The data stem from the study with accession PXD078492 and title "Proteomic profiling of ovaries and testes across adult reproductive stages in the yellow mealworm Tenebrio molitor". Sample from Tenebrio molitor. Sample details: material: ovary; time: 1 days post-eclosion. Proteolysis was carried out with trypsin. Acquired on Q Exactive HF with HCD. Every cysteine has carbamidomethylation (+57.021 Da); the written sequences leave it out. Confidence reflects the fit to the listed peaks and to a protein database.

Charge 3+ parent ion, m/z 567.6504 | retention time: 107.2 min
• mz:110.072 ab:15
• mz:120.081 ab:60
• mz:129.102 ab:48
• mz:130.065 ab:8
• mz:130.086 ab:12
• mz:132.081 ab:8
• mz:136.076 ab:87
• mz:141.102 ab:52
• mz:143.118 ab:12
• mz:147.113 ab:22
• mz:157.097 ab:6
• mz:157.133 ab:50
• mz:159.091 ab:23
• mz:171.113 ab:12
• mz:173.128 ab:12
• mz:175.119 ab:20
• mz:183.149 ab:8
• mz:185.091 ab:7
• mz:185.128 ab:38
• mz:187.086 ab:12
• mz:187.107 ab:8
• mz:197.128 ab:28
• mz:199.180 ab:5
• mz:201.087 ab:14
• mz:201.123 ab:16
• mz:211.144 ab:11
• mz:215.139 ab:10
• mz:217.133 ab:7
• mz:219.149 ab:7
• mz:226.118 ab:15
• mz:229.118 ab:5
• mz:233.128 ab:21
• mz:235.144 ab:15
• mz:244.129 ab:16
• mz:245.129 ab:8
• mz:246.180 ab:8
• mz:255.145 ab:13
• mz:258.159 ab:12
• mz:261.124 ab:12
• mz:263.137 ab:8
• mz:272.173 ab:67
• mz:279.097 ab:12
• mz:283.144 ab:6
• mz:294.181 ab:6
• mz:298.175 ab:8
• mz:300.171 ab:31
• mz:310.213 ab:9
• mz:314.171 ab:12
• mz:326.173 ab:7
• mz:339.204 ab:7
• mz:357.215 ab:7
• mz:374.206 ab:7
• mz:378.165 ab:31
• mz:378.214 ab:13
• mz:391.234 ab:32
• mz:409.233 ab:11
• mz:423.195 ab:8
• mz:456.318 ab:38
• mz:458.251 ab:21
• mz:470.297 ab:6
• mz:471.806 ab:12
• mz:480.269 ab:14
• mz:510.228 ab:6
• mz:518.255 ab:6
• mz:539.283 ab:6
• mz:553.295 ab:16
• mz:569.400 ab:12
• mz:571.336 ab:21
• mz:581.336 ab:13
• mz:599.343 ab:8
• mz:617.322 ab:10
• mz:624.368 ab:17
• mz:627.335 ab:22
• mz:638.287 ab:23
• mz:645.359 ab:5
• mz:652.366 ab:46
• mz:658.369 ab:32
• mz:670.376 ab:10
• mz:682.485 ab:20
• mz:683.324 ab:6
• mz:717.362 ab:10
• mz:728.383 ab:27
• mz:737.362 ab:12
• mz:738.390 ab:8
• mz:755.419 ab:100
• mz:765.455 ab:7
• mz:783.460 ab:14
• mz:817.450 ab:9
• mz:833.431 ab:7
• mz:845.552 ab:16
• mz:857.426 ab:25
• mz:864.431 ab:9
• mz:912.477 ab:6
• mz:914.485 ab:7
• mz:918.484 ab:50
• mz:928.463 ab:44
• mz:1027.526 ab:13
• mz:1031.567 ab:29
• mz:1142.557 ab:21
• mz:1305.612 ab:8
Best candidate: LAELDKLYPSLWPR
Confidence: 0.99
Molecular formula: C81H125N19O21
Error: -0.2 ppm
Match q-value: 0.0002
Protein's organism: Tenebrio molitor
Precursor neutral mass: 1699.929 Da
Annotation: 755.419 is y6; 136.076 is imm Y; 272.173 is y2; 157.133 is a2; 918.484 is y7; 652.366 is b6-18; 185.128 is b2; 658.369 is y5; 1031.567 is y8; 159.091 is imm W; 458.251 is y3; 571.336 is y4; 175.119 is y1; 783.460 is b7; 255.145 is y2-17; 378.214 is y6^2; 314.171 is b3; 670.376 is b6; 298.175 is int(PSL); 738.390 is y6-17; 357.215 is int(LDK); 374.206 is int(LYP); 765.455 is b7-18; 470.297 is int(LDKL)
Probably co-isolated: IWVYDVAETFAHPR/3 at m/z 568.62, with 300.171 is b2; 409.233 is y3; 480.269 is y4; 627.335 is y5; 728.383 is y6; 857.426 is y7; 928.463 is y8; 1027.526 is y9; 1142.557 is y10